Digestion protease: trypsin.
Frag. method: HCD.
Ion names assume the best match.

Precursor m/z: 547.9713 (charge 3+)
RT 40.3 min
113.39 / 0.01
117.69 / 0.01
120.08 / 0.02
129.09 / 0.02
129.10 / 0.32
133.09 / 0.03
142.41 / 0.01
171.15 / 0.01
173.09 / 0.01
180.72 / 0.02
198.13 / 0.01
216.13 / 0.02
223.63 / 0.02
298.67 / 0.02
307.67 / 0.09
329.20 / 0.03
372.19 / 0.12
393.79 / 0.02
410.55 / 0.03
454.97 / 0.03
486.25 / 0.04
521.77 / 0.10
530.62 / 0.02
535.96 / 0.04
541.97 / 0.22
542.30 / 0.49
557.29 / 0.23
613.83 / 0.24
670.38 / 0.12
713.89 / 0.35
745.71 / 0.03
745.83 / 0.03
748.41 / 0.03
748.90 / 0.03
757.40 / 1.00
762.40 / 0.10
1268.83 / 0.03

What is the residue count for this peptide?
15 amino acid residues.

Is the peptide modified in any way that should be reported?
No reportable modification.

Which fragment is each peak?
198.13: b2-H2O, 216.13: b2, 298.67: y5-H2O++, 307.67: y5++, 329.20: y3, 372.19: y6++, 486.25: y8++, 521.77: y9++, 541.97: p-H2O+++, 542.30: p-NH3+++, 557.29: y10++, 613.83: y11++, 670.38: y12++, 713.89: y13++, 748.41: y14-H2O++, 748.90: y14-NH3++, 757.40: y14++

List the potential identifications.
#1 KSSLLAALDEERPGR - confident, 99%